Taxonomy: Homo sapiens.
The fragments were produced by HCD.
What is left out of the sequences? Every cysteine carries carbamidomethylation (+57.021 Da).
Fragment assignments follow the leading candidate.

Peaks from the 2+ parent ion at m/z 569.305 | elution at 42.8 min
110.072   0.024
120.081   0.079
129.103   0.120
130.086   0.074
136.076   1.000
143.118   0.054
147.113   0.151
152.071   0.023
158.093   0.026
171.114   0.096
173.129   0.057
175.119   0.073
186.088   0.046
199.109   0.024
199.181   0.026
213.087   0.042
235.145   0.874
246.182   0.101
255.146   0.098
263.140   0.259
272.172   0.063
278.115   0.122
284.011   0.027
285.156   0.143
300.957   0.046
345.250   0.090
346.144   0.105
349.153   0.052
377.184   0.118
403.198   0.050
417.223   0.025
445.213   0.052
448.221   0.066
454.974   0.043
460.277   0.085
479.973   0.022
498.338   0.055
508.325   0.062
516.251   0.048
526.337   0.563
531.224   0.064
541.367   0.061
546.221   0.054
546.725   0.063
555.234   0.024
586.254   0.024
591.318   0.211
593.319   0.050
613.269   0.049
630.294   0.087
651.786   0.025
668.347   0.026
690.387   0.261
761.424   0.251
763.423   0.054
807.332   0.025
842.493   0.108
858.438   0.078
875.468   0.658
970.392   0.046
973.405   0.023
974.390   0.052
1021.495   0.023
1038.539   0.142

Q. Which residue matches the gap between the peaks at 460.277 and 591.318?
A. Between the peaks lies a gap of 131.041, matching methionine (M), for which the residue mass is 131.040.

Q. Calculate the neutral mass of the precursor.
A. 1136.595 Da. Working: subtract the proton mass 1.00728 from the m/z, then multiply by 2.

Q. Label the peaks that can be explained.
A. 147.11 (y_1), 246.18 (y_2), 345.25 (y_3), 460.28 (y_4), 591.32 (y_5), 690.39 (y_6), 761.42 (y_7), 875.47 (y_8), 1038.54 (y_9), 263.14 (b_2), 377.18 (b_3), 448.22 (b_4), 129.10 (y_1-H2O), 130.09 (y_1-NH3), 858.44 (y_8-NH3), 235.15 (a_2), 143.12 (int(AV-CO)), 158.09 (int(NA-CO)), 171.11 (int(AV)), 186.09 (int(NA)), 278.12 (int(YN)), 285.16 (int(NAV)), 346.14 (int(VMD)), 349.15 (int(YNA)), 445.21 (int(VMDV)), 136.08 (imm. Y)

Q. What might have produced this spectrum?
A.
1. VYNAVMDVVK, near certain, 99%

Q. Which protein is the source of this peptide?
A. FACT complex subunit SPT16 (SUPT16H, Q9Y5B9), residues 325 to 334.

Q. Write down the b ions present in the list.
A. b2, b3 and b4.